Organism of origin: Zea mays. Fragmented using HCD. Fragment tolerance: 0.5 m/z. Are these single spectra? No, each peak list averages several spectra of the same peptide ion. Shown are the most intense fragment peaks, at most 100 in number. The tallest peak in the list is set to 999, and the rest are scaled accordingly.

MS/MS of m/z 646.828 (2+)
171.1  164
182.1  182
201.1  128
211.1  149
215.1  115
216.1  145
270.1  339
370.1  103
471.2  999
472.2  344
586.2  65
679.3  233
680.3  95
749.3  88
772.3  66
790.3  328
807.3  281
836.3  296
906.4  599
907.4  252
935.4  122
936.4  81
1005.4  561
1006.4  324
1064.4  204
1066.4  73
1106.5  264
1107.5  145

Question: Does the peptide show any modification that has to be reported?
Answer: No.

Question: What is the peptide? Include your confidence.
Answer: {"WTVVQQDTTSK": 0.99}

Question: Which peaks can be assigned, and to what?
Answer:
216.1: y2-H2O
270.1: b2-H2O
370.1: b3-NH3
586.2: a5
679.3: y6
680.3: y6 13C
790.3: y7-NH3
807.3: y7
906.4: y8
907.4: y8 13C
1005.4: y9
1006.4: y9 13C
1106.5: y10
1107.5: y10 13C